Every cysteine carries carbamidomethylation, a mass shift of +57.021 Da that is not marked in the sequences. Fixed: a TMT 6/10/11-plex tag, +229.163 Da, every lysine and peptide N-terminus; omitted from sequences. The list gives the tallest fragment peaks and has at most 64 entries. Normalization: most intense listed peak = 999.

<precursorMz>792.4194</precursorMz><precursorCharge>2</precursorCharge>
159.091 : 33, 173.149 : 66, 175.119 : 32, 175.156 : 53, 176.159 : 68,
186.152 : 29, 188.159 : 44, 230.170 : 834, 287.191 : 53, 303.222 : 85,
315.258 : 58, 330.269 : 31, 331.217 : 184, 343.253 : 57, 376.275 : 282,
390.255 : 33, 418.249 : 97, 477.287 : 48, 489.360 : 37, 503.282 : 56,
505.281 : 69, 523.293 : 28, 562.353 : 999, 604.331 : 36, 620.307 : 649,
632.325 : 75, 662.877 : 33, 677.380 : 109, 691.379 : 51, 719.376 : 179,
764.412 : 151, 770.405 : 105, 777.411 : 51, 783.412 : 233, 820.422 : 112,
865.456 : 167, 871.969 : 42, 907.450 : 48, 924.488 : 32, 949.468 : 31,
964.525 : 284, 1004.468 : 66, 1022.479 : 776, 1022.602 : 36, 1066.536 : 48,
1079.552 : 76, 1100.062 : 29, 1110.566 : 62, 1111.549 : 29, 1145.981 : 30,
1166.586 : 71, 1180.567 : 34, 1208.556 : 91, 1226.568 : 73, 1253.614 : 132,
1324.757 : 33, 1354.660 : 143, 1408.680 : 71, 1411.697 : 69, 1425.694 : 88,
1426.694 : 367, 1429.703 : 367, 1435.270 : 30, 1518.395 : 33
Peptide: TSSDVTSDWK, probability 99%
Modifications: only the fixed ones
Precursor mass error: -0.1 ppm
Intensity explained: 70%
Bond coverage: 9 of 9
Protein's organism: Felis catus
Neutral mass: 1582.824 Da
Order taken from the database: none
Peak identities:
159.091 : 33 imm. W, 173.149 : 66 ?, 175.119 : 32 ?, 175.156 : 53 ?, 176.159 : 68 ?,
186.152 : 29 ?, 188.159 : 44 ?, 230.170 : 834 intact tag, 287.191 : 53 ?, 303.222 : 85 a1,
315.258 : 58 ?, 330.269 : 31 ?, 331.217 : 184 b1, 343.253 : 57 ?, 376.275 : 282 y1,
390.255 : 33 a2, 418.249 : 97 b2, 477.287 : 48 a3, 489.360 : 37 ?, 503.282 : 56 ?,
505.281 : 69 b3, 523.293 : 28 ?, 562.353 : 999 y2, 604.331 : 36 ?, 620.307 : 649 b4,
632.325 : 75 ?, 662.877 : 33 ?, 677.380 : 109 y3, 691.379 : 51 a5, 719.376 : 179 b5,
764.412 : 151 y4, 770.405 : 105 ?, 777.411 : 51 ?, 783.412 : 233 parent-H2O++, 820.422 : 112 b6,
865.456 : 167 y5, 871.969 : 42 ?, 907.450 : 48 b7, 924.488 : 32 ?, 949.468 : 31 ?,
964.525 : 284 y6, 1004.468 : 66 b8-H2O, 1022.479 : 776 b8, 1022.602 : 36 ?, 1066.536 : 48 ?,
1079.552 : 76 y7, 1100.062 : 29 ?, 1110.566 : 62 ?, 1111.549 : 29 ?, 1145.981 : 30 ?,
1166.586 : 71 y8, 1180.567 : 34 a9, 1208.556 : 91 b9, 1226.568 : 73 ?, 1253.614 : 132 y9,
1324.757 : 33 ?, 1354.660 : 143 ?, 1408.680 : 71 ?, 1411.697 : 69 ?, 1425.694 : 88 ?,
1426.694 : 367 ?, 1429.703 : 367 ?, 1435.270 : 30 ?, 1518.395 : 33 ?

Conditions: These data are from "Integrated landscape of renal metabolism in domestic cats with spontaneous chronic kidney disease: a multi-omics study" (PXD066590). Sample species: Felis catus. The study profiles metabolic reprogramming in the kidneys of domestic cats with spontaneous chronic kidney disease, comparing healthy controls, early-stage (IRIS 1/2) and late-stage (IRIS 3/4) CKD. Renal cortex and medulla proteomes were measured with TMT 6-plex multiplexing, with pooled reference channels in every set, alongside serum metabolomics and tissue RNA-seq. Recorded for this sample: material: kidney cortex. The proteins had been digested by trypsin. Instrument for these spectra: Orbitrap Fusion Lumos.